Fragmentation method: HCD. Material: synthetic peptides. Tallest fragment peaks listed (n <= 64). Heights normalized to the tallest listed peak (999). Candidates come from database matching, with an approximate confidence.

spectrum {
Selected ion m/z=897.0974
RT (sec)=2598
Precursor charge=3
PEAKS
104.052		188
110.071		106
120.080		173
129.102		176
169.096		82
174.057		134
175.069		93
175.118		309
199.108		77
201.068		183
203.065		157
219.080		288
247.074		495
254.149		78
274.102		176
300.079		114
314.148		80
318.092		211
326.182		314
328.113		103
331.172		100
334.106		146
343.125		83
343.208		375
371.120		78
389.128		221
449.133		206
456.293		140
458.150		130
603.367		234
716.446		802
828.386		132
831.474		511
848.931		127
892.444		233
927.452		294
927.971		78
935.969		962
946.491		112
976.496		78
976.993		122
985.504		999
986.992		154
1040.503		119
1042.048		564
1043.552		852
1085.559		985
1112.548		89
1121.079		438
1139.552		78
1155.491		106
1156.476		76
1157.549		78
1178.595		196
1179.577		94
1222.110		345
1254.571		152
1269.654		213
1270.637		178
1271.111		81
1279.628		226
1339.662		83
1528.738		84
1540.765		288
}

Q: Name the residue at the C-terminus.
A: R (arginine).

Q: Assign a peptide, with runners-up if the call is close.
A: MDSDASLVSSRPSSPEPDDLFLPAR
Posterior probability: 99%

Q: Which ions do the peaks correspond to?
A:
ion	m/z
y1+	175.118
y3+	343.208
y4+	456.293
y5+	603.367
y6+	716.446
y7+	831.474
y8+	946.491
y9+	1043.552
y11+	1269.654
y14+	1540.765
y15++	848.931
y16++	892.444
y17++	935.969
y18++	985.504
y19++	1042.048
y20++	1085.559
y21++	1121.079
y22++	1178.595
y23++	1222.110
y24++	1279.628
b2+	247.074
b3+	334.106
b4+	449.133
y3-NH3+	326.182
y12-NH3+	1339.662
y17-NH3++	927.452
y18-H2O++	976.496
y18-NH3++	976.993
y24-NH3++	1271.111
a2+	219.080
int(PA)	169.096
int(DS)	203.065
int(SDA)	274.102
int(DSD)	318.092
int(PDD)	328.113
int(SSR)	331.172
int(DSDA)	389.128
Imm-M	104.052
Imm-F	120.080

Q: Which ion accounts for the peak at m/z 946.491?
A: At m/z 946.491 the ion is y8+, which denotes the last 8 residues (DDLFLPAR), charge 1+.

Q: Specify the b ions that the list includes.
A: b2, b3 and b4.